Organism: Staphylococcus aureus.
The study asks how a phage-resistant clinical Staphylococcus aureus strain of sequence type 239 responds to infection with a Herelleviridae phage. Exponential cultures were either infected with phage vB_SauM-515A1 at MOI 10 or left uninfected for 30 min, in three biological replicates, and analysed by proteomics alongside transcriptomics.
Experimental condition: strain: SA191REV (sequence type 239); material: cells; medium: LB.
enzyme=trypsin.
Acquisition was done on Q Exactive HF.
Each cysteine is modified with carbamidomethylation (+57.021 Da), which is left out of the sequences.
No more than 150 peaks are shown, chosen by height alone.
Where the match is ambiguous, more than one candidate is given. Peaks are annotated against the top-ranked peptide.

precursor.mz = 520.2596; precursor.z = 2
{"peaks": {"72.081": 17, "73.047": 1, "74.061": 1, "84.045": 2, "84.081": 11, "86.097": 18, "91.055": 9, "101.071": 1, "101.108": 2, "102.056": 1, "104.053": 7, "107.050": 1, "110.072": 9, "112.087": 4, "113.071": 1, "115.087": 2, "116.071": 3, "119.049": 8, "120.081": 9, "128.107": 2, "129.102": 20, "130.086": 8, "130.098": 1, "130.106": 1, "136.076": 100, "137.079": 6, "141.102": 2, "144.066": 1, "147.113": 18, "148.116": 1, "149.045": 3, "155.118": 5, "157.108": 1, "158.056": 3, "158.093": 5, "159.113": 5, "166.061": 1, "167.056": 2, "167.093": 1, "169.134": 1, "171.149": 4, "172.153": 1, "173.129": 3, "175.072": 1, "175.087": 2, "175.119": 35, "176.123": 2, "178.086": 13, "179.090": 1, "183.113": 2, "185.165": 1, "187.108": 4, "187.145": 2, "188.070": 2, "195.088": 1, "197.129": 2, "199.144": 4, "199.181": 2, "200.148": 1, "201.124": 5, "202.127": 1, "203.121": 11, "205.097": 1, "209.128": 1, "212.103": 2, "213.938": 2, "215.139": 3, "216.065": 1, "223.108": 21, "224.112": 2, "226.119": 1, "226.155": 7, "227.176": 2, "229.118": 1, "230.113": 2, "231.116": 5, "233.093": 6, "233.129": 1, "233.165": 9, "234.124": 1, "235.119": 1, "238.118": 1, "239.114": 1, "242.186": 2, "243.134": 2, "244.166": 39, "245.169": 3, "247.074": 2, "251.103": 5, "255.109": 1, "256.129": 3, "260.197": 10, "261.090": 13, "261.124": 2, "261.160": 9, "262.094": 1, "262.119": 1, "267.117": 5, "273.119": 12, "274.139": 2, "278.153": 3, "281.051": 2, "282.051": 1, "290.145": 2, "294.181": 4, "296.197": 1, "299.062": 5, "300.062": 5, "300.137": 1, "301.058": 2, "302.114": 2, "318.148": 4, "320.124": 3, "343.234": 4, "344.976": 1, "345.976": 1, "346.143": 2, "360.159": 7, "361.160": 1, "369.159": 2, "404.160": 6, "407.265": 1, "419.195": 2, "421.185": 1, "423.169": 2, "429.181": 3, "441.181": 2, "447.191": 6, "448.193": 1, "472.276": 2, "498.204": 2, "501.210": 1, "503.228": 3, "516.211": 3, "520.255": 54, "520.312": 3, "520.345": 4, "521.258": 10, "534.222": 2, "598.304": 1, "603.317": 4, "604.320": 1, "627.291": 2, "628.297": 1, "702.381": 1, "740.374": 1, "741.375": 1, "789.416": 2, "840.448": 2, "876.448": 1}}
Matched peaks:
mz,ion
147.113,y1
244.166,y2
343.234,y3
472.276,y4
603.317,y5
702.381,y6
789.416,y7
876.448,y8
251.103,b2
129.102,y1-18
130.086,y1-17
226.155,y2-18
233.093,b2-18
320.124,b3-18
419.195,b4-18
223.108,a2
256.129,int SSV-18
274.139,int SSV
300.137,int SVM-18
318.148,int SVM
360.159,int VME
447.191,int SVME
72.081,immonium V
84.045,immonium E-18
84.081,immonium K-17
101.108,immonium K
102.056,immonium E
104.053,immonium M
136.076,immonium Y
130.106,y1-18+i
137.079,immonium Y+i
148.116,y1+i
224.112,a2+i
245.169,y2+i
361.160,int VME+i
448.193,int SVME+i
604.320,y5+i
Putative IDs:
1. YSSVMEVPK - 99%
Formula: C46H74N10O15S
Monoisotopic mass: 1038.5056 Da
Mass error: -0.9 ppm
Share of listed intensity explained: 42%
Bonds covered: 8 of 8
Measured neutral mass: 1038.505 Da
Specificity: one end was not made by the enzyme
Order not shown by the fragments: none